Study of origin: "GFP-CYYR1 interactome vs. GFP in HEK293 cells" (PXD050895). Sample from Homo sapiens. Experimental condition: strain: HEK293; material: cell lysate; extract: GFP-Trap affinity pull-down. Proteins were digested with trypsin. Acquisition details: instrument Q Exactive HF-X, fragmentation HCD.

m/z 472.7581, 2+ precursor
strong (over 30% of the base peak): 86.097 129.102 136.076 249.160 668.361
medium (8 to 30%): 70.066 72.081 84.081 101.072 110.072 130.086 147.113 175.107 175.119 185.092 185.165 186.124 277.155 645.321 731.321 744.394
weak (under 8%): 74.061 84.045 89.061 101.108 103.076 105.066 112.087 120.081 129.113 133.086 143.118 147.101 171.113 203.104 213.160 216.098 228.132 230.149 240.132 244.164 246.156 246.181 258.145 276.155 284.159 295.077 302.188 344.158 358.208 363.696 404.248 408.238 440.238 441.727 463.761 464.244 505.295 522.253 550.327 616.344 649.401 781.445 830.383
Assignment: YLYTKEK (very strong)
Modified residues: none
Intensity explained: 61%
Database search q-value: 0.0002
From protein: tRNA methyltransferase 10 homolog C (TRMT10C, Q7L0Y3)
Residues: 135-141
Taxon: Homo sapiens
Neutral mass: 943.502 Da
Peak labels:
147.113: y(1)
276.155: y(2)
404.248: y(3)
505.295: y(4)
668.361: y(5)
781.445: y(6)
277.155: b(2)
129.102: y(1)-H2O
130.086: y(1)-NH3
258.145: y(2)-H2O
249.160: a(2)
464.244: parent-NH3²⁺
230.149: internal TK
522.253: internal YTKE
74.061: imm(T)
84.045: imm(E-H2O)
84.081: imm(K-NH3)
86.097: imm(L/I)
101.108: imm(K)
136.076: imm(Y)